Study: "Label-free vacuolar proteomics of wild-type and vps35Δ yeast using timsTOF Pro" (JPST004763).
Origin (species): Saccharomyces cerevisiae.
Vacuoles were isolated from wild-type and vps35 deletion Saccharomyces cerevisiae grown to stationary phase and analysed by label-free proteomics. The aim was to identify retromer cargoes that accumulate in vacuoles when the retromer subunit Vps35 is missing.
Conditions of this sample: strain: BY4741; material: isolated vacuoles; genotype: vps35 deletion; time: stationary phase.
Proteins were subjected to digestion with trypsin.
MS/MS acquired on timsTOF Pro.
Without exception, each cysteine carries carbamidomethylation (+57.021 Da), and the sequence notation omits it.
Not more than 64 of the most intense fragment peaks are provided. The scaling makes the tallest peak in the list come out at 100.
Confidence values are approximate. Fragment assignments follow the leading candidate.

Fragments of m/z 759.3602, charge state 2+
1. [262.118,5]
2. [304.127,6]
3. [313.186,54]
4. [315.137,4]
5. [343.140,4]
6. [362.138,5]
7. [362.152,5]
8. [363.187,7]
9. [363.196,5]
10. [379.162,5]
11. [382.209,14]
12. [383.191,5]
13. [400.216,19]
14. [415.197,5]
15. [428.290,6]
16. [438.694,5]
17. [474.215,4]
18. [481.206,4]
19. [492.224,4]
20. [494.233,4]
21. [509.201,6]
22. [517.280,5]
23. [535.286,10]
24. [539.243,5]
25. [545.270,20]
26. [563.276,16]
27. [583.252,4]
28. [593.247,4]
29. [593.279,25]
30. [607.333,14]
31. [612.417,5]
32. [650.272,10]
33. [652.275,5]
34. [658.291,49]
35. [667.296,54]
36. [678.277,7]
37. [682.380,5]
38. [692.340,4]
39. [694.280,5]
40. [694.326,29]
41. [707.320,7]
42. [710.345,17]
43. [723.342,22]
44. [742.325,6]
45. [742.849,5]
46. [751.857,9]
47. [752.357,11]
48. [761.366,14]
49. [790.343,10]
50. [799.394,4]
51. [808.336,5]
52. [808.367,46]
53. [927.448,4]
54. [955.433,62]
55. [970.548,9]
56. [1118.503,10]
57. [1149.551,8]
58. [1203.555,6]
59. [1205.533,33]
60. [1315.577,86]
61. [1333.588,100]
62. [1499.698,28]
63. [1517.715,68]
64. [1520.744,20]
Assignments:
| m/z | ion |
|---|---|
| 363.19 | y3 |
| 492.22 | y4 |
| 593.28 | y5 |
| 694.33 | y6 |
| 808.37 | y7 |
| 955.43 | y8 |
| 1118.50 | y9 |
| 1205.53 | y10 |
| 1333.59 | y11 |
| 667.30 | y11++ |
| 313.19 | b3 |
| 400.22 | b4 |
| 563.28 | b5 |
| 710.35 | b6 |
| 474.22 | y4-H2O |
| 790.34 | y7-H2O |
| 1315.58 | y11-H2O |
| 658.29 | y11-H2O++ |
| 382.21 | b4-H2O |
| 383.19 | b4-NH3 |
| 545.27 | b5-H2O |
| 692.34 | b6-H2O |
| 535.29 | a5 |
| 1517.72 | parent |
| 262.12 | int. FN |
| 379.16 | int. QSY |
Sequence: ALQSYFNTTETDK
Assignment confidence: 99%
Alternatives: none
PTMs: none
Elemental formula: C66H100N16O25
Share of listed intensity explained: 73%
Backbone bonds with an ion: 9 of 12
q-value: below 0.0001
Protein: Protein EFR3 (EFR3, Q03653)
Location: 250-262
Organism: Saccharomyces cerevisiae
Measured neutral mass: 1516.706 Da
Residues the ladder does not order: A1-L2, T11-K13